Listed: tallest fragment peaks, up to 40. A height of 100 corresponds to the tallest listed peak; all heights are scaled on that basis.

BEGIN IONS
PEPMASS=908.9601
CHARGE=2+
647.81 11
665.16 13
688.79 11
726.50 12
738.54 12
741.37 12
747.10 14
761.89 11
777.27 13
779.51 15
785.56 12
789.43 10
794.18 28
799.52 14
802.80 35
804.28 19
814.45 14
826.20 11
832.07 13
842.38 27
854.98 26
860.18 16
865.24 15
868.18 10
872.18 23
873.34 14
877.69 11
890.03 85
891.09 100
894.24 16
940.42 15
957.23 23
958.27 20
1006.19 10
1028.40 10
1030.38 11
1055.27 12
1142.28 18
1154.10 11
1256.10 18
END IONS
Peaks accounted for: y_6 at 665.16 | y_7 at 794.18 | y_8 at 957.23 | y_9 at 1028.40 | y_10 at 1142.28 | y_14++ at 802.80 | b_8 at 860.18 | y_7-NH3 at 777.27 | b_9-NH3 at 1006.19
Proposed peptide: VLFSDLNAYEVNFGTK
Probability correct: 90%
Explained intensity: 22%; Backbone bonds with an ion: 6 of 15; Species: Ceratopteris richardii; Measured neutral mass: 1815.906 Da

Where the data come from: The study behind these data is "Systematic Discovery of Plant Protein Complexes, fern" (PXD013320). The sample material stems from Ceratopteris richardii. Sample conditions: run type: fraction series; material: frond extract; extract: native extract, size exclusion chromatography. Protease for the digest: trypsin. Acquisition instrument: Orbitrap Fusion. MS2 resolution: low (0.5 m/z tolerance).